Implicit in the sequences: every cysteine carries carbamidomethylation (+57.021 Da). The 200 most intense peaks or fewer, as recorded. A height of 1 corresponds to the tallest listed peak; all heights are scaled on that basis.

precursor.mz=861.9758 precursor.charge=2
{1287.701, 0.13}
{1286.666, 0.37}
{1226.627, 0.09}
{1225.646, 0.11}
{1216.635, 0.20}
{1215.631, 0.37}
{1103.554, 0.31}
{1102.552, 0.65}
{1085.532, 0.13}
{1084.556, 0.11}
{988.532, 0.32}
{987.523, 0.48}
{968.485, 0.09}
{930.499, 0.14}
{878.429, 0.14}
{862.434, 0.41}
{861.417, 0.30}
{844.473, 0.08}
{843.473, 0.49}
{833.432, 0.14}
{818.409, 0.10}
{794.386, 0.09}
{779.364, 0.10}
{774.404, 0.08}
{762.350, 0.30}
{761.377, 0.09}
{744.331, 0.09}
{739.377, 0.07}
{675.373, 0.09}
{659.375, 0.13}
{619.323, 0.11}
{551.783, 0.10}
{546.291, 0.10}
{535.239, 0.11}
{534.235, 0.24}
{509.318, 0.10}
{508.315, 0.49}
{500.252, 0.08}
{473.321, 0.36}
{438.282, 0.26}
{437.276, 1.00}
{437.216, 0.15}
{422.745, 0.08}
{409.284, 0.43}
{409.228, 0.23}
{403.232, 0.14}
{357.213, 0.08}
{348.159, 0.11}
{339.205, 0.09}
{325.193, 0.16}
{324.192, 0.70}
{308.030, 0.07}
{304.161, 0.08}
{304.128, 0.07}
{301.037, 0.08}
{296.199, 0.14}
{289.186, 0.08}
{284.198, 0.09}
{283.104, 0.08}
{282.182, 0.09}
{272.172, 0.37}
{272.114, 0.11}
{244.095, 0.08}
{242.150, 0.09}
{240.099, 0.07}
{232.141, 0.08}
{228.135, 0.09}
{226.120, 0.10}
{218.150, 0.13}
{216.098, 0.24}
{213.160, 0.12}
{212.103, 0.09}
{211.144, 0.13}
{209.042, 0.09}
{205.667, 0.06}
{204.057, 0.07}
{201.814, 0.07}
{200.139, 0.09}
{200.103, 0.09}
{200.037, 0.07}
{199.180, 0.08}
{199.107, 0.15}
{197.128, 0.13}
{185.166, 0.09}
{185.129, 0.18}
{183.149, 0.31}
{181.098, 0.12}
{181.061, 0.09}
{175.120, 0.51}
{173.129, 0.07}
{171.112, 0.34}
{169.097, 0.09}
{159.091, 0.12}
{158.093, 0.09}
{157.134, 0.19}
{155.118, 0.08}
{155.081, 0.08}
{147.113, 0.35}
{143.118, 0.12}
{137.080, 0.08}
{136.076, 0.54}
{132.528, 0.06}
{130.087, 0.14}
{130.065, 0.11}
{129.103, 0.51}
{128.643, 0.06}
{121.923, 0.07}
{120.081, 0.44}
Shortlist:
* [Gln->pyro-Glu]-QIVLAIDGSPASDKAVR - 0.99
Modifications: cyclisation to pyroglutamate on the N-terminus
Precursor mass error: +3.4 ppm
Share of listed intensity explained: 42%
Backbone bonds with an ion: 10 of 16
Precursor neutral mass: 1721.937 Da
Fragment ions:
437.28 → b4
324.19 → b3
1102.55 → y11
175.12 → y1
843.47 → y8
508.32 → b5
987.52 → y10
409.28 → a4
1215.63 → y12
1286.67 → y13
473.32 → y4
988.53 → y10 13C
1103.55 → y11 13C
438.28 → b4 13C
1216.64 → y12 13C
325.19 → b3 13C
930.50 → y9
296.20 → a3
1085.53 → y11-NH3
197.13 → a2
1084.56 → y11-H2O
551.78 → y11 2+
509.32 → b5 13C
158.09 → y1-NH3
675.37 → y6
284.20 → int VLA
844.47 → y8 13C

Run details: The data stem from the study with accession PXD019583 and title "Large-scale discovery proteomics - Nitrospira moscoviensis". The specimen is from Nitrospira moscoviensis. Conditions of this sample: strain: M-1; genome: NZ_CP011801.1; material: cells; medium: NOB mineral salts medium with nitrite; setting: membrane bioreactor, steady state; extract: membrane protein fraction (DDM solubilised). Cleavage enzyme: trypsin. The data come from Q Exactive.